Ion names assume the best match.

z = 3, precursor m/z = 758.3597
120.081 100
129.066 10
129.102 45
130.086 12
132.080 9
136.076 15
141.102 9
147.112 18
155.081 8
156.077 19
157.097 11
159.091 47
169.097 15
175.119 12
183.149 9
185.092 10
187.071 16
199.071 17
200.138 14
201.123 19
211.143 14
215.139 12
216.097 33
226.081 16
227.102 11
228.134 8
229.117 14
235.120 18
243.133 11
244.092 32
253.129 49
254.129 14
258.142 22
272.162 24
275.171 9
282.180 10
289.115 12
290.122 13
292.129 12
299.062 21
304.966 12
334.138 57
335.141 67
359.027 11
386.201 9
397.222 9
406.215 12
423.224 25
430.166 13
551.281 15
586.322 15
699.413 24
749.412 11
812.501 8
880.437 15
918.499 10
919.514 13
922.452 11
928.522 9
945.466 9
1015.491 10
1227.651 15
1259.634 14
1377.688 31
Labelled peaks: 120.081 is imm F; 129.102 is y1-H2O; 130.086 is y1-NH3; 147.112 is y1; 159.091 is imm W; 216.097 is a2; 226.081 is b2-H2O; 244.092 is b2; 258.142 is y2-NH3; 272.162 is ASI internal; 275.171 is y2; 386.201 is y3-H2O; 430.166 is b3; 551.281 is y4; 880.437 is y7; 922.452 is y16++; 1015.491 is y17++; 1377.688 is y12
Best hit: NEWLESHPEASISEIFEQK
P(correct): 0.90
Precursor mass error: -3.3 ppm; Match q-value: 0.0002; Protein's organism: Mus musculus; Measured neutral mass: 2272.057 Da

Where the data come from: The sample analysed here came from Mus musculus. Digested with trypsin. Fragmentation by HCD; spectra measured on Q Exactive HF.